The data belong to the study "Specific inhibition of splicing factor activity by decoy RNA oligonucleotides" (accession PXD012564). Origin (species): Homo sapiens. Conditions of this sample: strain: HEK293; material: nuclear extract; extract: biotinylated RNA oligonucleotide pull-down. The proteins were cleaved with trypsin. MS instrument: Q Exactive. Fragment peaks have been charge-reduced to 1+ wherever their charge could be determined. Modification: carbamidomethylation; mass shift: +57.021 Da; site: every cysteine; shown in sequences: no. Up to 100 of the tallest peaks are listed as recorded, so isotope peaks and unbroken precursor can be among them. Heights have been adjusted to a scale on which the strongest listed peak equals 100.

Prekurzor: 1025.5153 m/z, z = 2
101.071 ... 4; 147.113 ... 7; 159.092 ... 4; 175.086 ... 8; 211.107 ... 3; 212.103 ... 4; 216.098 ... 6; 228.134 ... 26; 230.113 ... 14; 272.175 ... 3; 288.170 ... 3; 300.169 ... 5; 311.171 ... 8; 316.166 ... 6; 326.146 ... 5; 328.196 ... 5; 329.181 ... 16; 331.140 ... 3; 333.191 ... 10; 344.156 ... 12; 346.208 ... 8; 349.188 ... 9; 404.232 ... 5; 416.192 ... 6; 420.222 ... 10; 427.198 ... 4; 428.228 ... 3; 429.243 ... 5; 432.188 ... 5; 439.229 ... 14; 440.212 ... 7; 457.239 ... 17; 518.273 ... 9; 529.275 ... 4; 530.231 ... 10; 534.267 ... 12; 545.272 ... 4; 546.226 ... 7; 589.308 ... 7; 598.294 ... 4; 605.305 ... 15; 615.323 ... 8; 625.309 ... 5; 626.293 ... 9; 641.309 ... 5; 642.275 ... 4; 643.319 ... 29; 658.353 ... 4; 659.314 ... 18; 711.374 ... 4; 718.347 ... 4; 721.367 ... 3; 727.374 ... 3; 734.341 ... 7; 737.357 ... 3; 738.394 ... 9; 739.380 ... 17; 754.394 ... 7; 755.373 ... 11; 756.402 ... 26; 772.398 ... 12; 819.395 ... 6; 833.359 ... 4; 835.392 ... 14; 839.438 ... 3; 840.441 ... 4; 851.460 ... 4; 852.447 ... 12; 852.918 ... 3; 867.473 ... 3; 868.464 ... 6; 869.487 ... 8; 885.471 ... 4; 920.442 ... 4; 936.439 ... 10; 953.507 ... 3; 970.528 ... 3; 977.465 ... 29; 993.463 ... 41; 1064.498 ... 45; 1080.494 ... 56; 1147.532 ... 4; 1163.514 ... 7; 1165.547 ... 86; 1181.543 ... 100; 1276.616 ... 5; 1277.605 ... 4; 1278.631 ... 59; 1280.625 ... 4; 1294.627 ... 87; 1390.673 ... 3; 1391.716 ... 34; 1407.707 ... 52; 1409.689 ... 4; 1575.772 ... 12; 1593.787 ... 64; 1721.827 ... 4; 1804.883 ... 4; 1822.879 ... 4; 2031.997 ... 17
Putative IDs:
1) INTQWLLTSGTTEANAW(+15.99)K - low
Observed mass: 2049.016 Da
Assigned peaks:
imm Q: 101.07
y(1): 147.11
imm W: 159.09
b(2)-17: 211.11
int(TQ-18): 212.10
int(NT): 216.10
b(2): 228.13
int(TQ): 230.11
int(WL-28): 272.18
int(WL): 300.17
b(3)-18: 311.17
int(NTQ-18): 326.15
b(3): 329.18
int(NTQ): 344.16
y(2): 349.19
int(TQW): 416.19
y(3): 420.22
int(QWL): 428.23
a(4): 429.24
b(4)-18: 439.23
b(4)-17: 440.21
b(4): 457.24
int(TQWL): 529.28
int(NTQW): 530.23
y(4): 534.27
y(5): 605.31
a(5): 615.32
b(5)-18: 625.31
b(5)-17: 626.29
b(5): 643.32
y(6): 734.34
b(6)-18: 738.39
b(6)-17: 739.38
b(6): 756.40
y(7): 835.39
y(15)-17(2+): 852.92
b(7): 869.49
y(8): 936.44
b(8)-17: 953.51
b(8): 970.53
y(9): 993.46
y(10): 1080.49
y(11): 1181.54
y(12)-18: 1276.62
y(12): 1294.63
y(13)-17: 1390.67
y(13): 1407.71
y(14)-18: 1575.77
y(14): 1593.79
y(16)-18: 1804.88
y(16): 1822.88